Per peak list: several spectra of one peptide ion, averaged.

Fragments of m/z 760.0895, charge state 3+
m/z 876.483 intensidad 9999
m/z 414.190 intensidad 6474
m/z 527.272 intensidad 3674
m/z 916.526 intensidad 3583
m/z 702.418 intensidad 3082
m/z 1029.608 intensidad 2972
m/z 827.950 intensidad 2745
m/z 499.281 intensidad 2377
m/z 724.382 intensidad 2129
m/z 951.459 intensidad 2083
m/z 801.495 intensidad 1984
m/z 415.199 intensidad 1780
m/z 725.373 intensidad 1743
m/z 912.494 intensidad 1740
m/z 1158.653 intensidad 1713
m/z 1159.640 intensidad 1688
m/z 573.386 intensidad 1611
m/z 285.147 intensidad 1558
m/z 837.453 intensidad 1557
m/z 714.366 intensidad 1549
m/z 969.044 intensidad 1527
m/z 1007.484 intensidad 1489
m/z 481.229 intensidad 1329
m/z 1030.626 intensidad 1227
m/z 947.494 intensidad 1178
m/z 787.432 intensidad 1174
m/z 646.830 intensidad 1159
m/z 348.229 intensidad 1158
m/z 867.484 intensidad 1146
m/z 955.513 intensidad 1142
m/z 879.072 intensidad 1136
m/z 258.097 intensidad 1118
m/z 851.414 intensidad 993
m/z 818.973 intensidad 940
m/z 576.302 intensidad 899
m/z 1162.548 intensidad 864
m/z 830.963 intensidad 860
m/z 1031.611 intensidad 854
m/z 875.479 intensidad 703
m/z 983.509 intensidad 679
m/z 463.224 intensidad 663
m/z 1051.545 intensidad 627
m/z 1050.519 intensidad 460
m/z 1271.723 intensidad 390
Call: GVQEIPPNATIELDVELLSIK
Confidence in the match: 99%
Modified residues: none
Elemental formula: C102H172N24O34
Calculated mass: 2277.2468 Da
Residues the ladder does not order: G1-Q3, P7-T10, L17-K21
Assignments:
| m/z | ion |
|---|---|
| 573.386 | y5 |
| 702.418 | y6 |
| 801.495 | y7 |
| 916.526 | y8 |
| 1029.608 | y9 |
| 1158.653 | y10 |
| 1271.723 | y11 |
| 827.950 | y15^2 |
| 876.483 | y16^2 |
| 285.147 | b3 |
| 414.190 | b4 |
| 527.272 | b5 |
| 1007.484 | b10 |
| 818.973 | y15-H2O^2 |
| 867.484 | y16-H2O^2 |
| 499.281 | a5 |
| 481.229 | internal-PPNAT |
| 415.199 | b4 M+1 |
| 1030.626 | y9 M+1 |
| 1159.640 | y10 M+1 |

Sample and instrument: The sample was prepared from Zea mays. Fragmentation: CID.